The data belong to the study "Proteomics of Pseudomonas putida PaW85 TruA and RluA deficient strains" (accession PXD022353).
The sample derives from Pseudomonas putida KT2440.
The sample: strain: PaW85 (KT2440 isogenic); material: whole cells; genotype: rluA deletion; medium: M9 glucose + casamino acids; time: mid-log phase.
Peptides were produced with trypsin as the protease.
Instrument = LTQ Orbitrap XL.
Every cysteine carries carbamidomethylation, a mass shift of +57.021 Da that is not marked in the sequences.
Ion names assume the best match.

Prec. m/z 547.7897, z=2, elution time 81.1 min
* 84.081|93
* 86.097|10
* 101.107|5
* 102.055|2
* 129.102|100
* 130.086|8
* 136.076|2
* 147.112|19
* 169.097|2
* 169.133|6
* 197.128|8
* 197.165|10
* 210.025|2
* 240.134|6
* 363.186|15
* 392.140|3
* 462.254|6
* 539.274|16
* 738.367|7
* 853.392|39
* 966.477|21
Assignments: y1 = 147.112, y3 = 363.186, y4 = 462.254, y6 = 738.367, y7 = 853.392, y8 = 966.477, y1-H2O = 129.102, y1-NH3 = 130.086, a1 = 101.107, p-NH3^2+ = 539.274, imm K-NH3 = 84.081, imm L/I = 86.097, imm E = 102.055
Rank 1: KIDFEVSEK
Conf.: 99%
Not ruled out: nothing close
PTMs: none; Chemical formula: C49H79N11O17; Monoisotopic mass: 1093.5655 Da; Precursor neutral mass: 1093.565 Da; Order not shown by the fragments: F4-E5, S7-E8